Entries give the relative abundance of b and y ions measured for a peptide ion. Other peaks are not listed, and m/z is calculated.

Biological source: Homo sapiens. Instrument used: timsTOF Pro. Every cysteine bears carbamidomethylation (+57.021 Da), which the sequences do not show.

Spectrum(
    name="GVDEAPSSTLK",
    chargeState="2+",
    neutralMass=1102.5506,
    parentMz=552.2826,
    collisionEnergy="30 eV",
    peakList=[(260.20, 24, "y2"), (272.12, 18, "b3"), (361.24, 14, "y3"), (401.17, 15, "b4"), (448.28, 27, "y4"), (472.20, 29, "b5"), (535.31, 25, "y5"), (632.36, 100, "y6"), (703.40, 42, "y7"), (832.44, 17, "y8"), (947.47, 43, "y9"), (957.45, 8, "b10")]
)

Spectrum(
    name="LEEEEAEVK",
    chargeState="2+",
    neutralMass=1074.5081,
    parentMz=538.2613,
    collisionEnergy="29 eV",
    peakList=[(246.18, 19, "y2"), (446.26, 100, "y4"), (575.30, 46, "y5"), (704.35, 29, "y6"), (833.39, 78, "y7"), (962.43, 38, "y8")]
)

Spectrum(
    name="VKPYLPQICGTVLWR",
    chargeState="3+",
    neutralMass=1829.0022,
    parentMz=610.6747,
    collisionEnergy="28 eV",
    peakList=[(228.17, 47, "b2"), (361.20, 27, "y2"), (413.74, 42, "b7++"), (446.23, 67, "y7++"), (470.29, 87, "b8++"), (474.28, 48, "y3"), (488.29, 31, "b4"), (502.77, 59, "y8++"), (550.30, 47, "b9++"), (573.35, 28, "y4"), (601.37, 61, "b5"), (615.33, 40, "y10++"), (629.34, 35, "b11++"), (674.40, 19, "y5"), (731.42, 75, "y6"), (801.93, 100, "y13++"), (826.48, 35, "b7"), (828.45, 49, "b14++"), (891.45, 84, "y7"), (939.57, 66, "b8"), (1004.53, 32, "y8"), (1132.59, 47, "y9"), (1229.65, 29, "y10"), (1342.73, 32, "y11")]
)

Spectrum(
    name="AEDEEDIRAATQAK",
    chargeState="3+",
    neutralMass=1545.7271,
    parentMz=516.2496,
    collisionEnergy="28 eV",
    peakList=[(346.21, 61, "y3"), (429.76, 54, "y8++"), (447.26, 30, "y4"), (515.23, 52, "b9++"), (518.29, 24, "y5"), (551.80, 47, "y10++"), (589.33, 5, "y6"), (616.32, 28, "y11++"), (673.83, 100, "y12++"), (738.35, 39, "y13++"), (745.43, 43, "y7"), (858.52, 36, "y8"), (973.54, 34, "y9"), (1201.53, 40, "b11")]
)

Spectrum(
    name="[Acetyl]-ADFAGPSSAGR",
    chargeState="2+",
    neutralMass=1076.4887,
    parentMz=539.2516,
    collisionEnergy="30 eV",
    peakList=[(229.08, 22, "b2"), (232.14, 33, "y2"), (303.18, 26, "y3"), (376.15, 38, "b3"), (390.21, 46, "y4"), (447.19, 64, "b4"), (477.24, 26, "y5"), (504.21, 21, "b5"), (574.29, 84, "y6"), (631.32, 100, "y7"), (702.35, 77, "y8"), (849.42, 21, "y9")]
)